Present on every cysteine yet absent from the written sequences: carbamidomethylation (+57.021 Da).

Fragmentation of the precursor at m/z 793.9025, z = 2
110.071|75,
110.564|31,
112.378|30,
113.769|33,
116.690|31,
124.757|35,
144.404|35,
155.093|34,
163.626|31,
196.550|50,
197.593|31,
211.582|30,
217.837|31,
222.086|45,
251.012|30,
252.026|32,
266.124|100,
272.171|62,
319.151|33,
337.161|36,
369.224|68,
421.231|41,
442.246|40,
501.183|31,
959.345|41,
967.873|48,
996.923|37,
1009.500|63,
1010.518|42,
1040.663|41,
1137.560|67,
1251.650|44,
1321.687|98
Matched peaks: 272.171 is y2 +PR, 1009.500 is y9, 1137.560 is y10 +Q, 1321.687 is y12 +AL, 266.124 is b2 +HQ, 337.161 is b3 +A, 319.151 is b3-18, 110.071 is Imm-H
Suggested sequence: HQALQAEITGHEPR
Confidence in the match: probable, 90%
Modified residues: none; Molecular formula: C67H107N23O22; Theoretical neutral mass: 1585.7961 Da; Matched intensity: 36%; Protein match: Spectrin alpha chain, non-erythrocytic 1 (SPTAN1, A0A671Y1K4); Position in protein: 849-862; Taxon: Sparus aurata; Order taken from the database: H1-Q2, A6-E12, P13-R14

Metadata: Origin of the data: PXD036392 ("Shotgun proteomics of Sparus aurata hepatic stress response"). Source species: Sparus aurata. Experimental condition: material: liver; trial: hypoxia; time: 48 h. Proteins were digested with trypsin. The measurements were made on Q Exactive.